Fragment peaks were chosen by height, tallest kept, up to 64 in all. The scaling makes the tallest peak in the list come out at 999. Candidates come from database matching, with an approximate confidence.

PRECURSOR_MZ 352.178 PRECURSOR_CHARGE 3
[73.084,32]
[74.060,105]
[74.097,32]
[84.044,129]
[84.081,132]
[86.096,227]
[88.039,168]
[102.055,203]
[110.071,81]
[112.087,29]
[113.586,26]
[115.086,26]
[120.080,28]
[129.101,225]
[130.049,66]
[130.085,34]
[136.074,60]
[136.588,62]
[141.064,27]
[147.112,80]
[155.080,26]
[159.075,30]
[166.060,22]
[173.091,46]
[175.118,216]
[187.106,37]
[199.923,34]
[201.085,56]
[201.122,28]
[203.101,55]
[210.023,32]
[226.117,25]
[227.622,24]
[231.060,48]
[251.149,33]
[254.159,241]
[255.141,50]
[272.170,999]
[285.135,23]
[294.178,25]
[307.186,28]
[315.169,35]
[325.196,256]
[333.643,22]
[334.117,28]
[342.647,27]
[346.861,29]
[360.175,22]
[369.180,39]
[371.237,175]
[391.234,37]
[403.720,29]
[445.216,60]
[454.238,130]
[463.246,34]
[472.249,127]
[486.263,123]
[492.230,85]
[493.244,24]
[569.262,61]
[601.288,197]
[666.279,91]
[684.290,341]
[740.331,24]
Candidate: RPAEDDVPR (confidence 99%)
Modifications: none
Theoretical neutral mass: 1053.5203 Da
Protein: Transcription elongation factor A protein-like 4 (TCEAL4, Q96EI5)
Protein positions: 116-124
Species: Homo sapiens
Measured neutral mass: 1053.512 Da
Residues the ladder does not order: R1-P2
Ion assignments:
immonium E-H2O 84.044
immonium D 88.039
immonium E 102.055
immonium R-NH3 112.087
y(2)^2 136.588
internal-AE-CO 173.091
y(1) 175.118
internal-AE 201.085
b(4)^2 227.622
internal-DD 231.060
b(2) 254.159
y(2)-NH3 255.141
y(2) 272.170
b(5)^2 285.135
b(3)-H2O 307.186
b(3) 325.196
b(6)-H2O^2 333.643
b(6)^2 342.647
y(3) 371.237
b(4) 454.238
y(4) 486.263
b(5) 569.262
y(5) 601.288
b(6)-H2O 666.279
b(6) 684.290

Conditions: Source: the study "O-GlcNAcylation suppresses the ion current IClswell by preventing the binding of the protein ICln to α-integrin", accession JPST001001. The sample derives from Homo sapiens. The protease used was trypsin. Spectrometer: Q Exactive.